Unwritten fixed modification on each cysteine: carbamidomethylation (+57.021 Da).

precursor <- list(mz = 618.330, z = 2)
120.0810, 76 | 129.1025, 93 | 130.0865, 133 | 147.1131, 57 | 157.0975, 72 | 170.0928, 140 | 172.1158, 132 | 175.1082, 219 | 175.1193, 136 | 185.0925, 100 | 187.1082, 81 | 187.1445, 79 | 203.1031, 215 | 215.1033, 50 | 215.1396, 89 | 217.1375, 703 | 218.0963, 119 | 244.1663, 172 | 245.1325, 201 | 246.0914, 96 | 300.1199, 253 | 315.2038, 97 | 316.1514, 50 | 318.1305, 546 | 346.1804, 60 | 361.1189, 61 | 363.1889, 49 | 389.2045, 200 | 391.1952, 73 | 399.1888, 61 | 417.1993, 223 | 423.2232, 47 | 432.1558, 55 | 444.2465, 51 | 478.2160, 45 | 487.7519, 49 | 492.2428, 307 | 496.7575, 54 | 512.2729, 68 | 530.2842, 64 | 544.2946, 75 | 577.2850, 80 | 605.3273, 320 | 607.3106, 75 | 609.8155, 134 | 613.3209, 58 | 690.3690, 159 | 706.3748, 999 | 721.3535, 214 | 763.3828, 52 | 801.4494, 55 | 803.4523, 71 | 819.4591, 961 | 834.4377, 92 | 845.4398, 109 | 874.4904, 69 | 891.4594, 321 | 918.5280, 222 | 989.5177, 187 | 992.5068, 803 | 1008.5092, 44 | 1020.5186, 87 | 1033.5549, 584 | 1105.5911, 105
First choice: TTDVLTITTDR
Certainty: near certain, 99%
Alternatives: none
Modified residues: none | Calculated monoisotopic mass: 1234.6405 Da | Share of listed intensity explained: 55% | Backbone bonds with an ion: 8 of 10 | Order not fixed by the main ion series: T9-D10
Peak labels:
120.0810, 76 = unknown | 129.1025, 93 = unknown | 130.0865, 133 = unknown | 147.1131, 57 = unknown | 157.0975, 72 = unknown | 170.0928, 140 = unknown | 172.1158, 132 = unknown | 175.1082, 219 = a2 | 175.1193, 136 = y1 | 185.0925, 100 = b2-H2O | 187.1082, 81 = DV-CO internal | 187.1445, 79 = LT-CO internal | 203.1031, 215 = b2 | 215.1033, 50 = DV internal | 215.1396, 89 = LT internal | 217.1375, 703 = unknown | 218.0963, 119 = unknown | 244.1663, 172 = unknown | 245.1325, 201 = unknown | 246.0914, 96 = unknown | 300.1199, 253 = b3-H2O | 315.2038, 97 = unknown | 316.1514, 50 = TDV internal | 318.1305, 546 = b3 | 346.1804, 60 = unknown | 361.1189, 61 = unknown | 363.1889, 49 = unknown | 389.2045, 200 = a4 | 391.1952, 73 = y3 | 399.1888, 61 = b4-H2O | 417.1993, 223 = b4 | 423.2232, 47 = unknown | 432.1558, 55 = unknown | 444.2465, 51 = unknown | 478.2160, 45 = unknown | 487.7519, 49 = unknown | 492.2428, 307 = y4 | 496.7575, 54 = unknown | 512.2729, 68 = b5-H2O | 530.2842, 64 = b5 | 544.2946, 75 = unknown | 577.2850, 80 = unknown | 605.3273, 320 = y5 | 607.3106, 75 = unknown | 609.8155, 134 = parent-NH3 2+ | 613.3209, 58 = b6-H2O | 690.3690, 159 = unknown | 706.3748, 999 = y6 | 721.3535, 214 = unknown | 763.3828, 52 = unknown | 801.4494, 55 = y7-H2O | 803.4523, 71 = unknown | 819.4591, 961 = y7 | 834.4377, 92 = unknown | 845.4398, 109 = unknown | 874.4904, 69 = unknown | 891.4594, 321 = unknown | 918.5280, 222 = y8 | 989.5177, 187 = unknown | 992.5068, 803 = unknown | 1008.5092, 44 = unknown | 1020.5186, 87 = unknown | 1033.5549, 584 = y9 | 1105.5911, 105 = unknown
Likely also present: MLTGLNYEAPK (2+), giving 147.1131 = y1, 244.1663 = y2, 245.1325 = b2, 315.2038 = y3, 346.1804 = b3, 444.2465 = y4, 607.3106 = y5, 721.3535 = y6, 834.4377 = y7, 891.4594 = y8, 992.5068 = y9, 1105.5911 = y10

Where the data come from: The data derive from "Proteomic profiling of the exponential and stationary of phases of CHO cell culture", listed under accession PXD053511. Taxon: Cricetulus griseus. Sample conditions: strain: CHO-K1GS (non-antibody producing); material: cell pellet; medium: CD FortiCHO with 4 mM L-glutamine; treatment: cycloheximide before harvest; dose: 100 µg/ml for 5 min; time: 96 h (exponential phase). Digestion protease: trypsin. Tandem mass spectra were obtained on Orbitrap Eclipse by means of HCD fragmentation.